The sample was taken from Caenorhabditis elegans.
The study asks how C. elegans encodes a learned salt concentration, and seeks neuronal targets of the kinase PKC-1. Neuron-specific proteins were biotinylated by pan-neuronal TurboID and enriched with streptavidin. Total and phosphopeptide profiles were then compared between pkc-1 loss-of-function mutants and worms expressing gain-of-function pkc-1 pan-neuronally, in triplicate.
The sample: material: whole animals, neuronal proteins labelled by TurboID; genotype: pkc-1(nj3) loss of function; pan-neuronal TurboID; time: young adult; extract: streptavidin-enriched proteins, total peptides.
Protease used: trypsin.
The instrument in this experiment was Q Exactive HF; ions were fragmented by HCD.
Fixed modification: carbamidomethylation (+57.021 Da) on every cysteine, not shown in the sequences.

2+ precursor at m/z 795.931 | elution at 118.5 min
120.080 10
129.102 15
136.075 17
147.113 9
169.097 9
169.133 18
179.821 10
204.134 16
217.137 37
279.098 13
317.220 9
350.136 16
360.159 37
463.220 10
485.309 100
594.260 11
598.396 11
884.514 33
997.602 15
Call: LMDYAIASQIPALGK
Reliability: secure
Elemental formula: C72H119N17O21S
Monoisotopic mass: 1589.8487 Da
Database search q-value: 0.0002
Protein: Dimethylglycine dehydrogenase, mitochondrial (CELE_Y37E3.17, A0A486WWC6)
Protein positions: 525-539
Taxon: Caenorhabditis elegans
Interpreted peaks:
m/z 129.10: y1-H2O
m/z 136.08: Y immonium
m/z 147.11: y1
m/z 169.10: int PA
m/z 204.13: y2
m/z 217.14: a2
m/z 279.10: int DY
m/z 317.22: y3
m/z 350.14: int DYA
m/z 360.16: b3
m/z 463.22: int DYAI
m/z 485.31: y5
m/z 594.26: b5
m/z 598.40: y6
m/z 884.51: y9
m/z 997.60: y10